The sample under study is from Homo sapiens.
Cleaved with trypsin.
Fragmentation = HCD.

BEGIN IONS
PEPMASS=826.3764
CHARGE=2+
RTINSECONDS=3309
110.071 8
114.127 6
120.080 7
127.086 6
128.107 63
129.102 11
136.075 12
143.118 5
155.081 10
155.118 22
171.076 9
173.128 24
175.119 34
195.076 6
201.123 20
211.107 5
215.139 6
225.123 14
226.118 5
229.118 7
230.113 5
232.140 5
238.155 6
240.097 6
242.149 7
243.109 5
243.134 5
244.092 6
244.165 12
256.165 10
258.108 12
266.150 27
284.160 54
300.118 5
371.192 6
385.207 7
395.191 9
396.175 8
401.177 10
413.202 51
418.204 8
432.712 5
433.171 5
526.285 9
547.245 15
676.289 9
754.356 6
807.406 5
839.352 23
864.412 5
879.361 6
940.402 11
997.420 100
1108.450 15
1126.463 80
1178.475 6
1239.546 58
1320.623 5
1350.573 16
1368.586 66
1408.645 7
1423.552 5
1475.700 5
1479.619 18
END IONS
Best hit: [+42.0106]-LQELEGTYEENER - near certain
Mods: acetylation on the N-terminus
Monoisotopic mass: 1650.7373 Da
Precursor error: +0.6 ppm
Share of listed intensity explained: 76%
Cleavages seen: 10 of 12
Source protein: Laminin subunit beta-2 (LAMB2, P55268)
Residues: 1752-1764
Neutral mass: 1650.738 Da
Order not fixed by the main ion series: L1-Q2, N11-E12
Ions assigned: y1 +R = 175.12, y3 +NE = 418.20, y4 +E = 547.25, y5 +E = 676.29, y6 +Y = 839.35, y7 +T = 940.40, y8 +G = 997.42, y9 +E = 1126.46, y10 +L = 1239.55, y11 +E = 1368.59, b2 +[+42.0106]-LQ = 284.16, b3 +E = 413.20, b4 +L = 526.29, y3-NH3 = 401.18, y9-H2O = 1108.45, y11-H2O = 1350.57, y12-NH3 = 1479.62, b2-H2O = 266.15, b3-H2O = 395.19, b3-NH3 = 396.18, a1 = 128.11, a2 = 256.17, a3 = 385.21, int. EL-CO = 215.14, int. EL-H2O = 225.12, int. QE-CO = 230.11, int. QE-H2O = 240.10, int. EL = 243.13, int. EN = 244.09, int. QE = 258.11, int. QEL = 371.19, imm. Y = 136.08